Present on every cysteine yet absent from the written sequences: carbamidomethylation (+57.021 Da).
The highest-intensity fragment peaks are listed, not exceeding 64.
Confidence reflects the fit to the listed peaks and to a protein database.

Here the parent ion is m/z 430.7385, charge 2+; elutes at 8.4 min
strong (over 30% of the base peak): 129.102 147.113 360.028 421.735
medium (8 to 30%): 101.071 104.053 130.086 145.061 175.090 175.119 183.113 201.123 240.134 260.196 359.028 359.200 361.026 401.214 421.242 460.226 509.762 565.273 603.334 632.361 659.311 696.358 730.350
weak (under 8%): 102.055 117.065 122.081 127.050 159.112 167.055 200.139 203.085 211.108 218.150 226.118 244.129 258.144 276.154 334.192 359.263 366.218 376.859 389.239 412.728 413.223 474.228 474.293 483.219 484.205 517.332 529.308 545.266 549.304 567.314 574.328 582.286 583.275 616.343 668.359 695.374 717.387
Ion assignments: y1 +K (147.113); y2 +E (276.154); y3 +L (389.239); y4 +K (517.332); y5 +D (632.361); y6++ +V (366.218); y1-H2O (129.102); y1-NH3 (130.086); y2-H2O (258.144); b2-H2O (211.108); b5-H2O (567.314); b6-H2O (696.358); a1 (102.055); a2 (201.123); prec-H2O++ (421.735)
Peptide: EVDKLEK, very strong, 99%
Elemental formula: C37H65N9O14
Error: -3.1 ppm
Share of listed intensity explained: 44%
Bond coverage: 6 of 6
From protein: BAG domain-containing protein (AXG93_2153s1040, A0A176WH34)
Position in protein: 134-140
Order not fixed by the main ion series: none
Probable second peptide in the scan: GSQVSDTSKPER (3+), giving b2 (145.061); y1 (175.119); y3 (401.214); y4 (529.308); y5 (616.343); y6 (717.387)

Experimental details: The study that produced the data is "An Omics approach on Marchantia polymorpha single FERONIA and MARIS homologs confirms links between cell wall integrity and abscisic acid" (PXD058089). Sample species: Marchantia polymorpha. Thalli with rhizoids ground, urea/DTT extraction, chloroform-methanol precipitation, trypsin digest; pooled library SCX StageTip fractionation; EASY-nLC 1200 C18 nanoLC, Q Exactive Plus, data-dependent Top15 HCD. The sample: run type: fraction series; material: thallus with rhizoids; pooled conditions: Tak-1, Tak-2, Mpfer-1, Mpmri-1; extract: strong cation exchange fractionation; fraction: SCX fraction 6. Digestion of the proteins employed trypsin. The instrument in this experiment was Q Exactive Plus; ions were fragmented by HCD.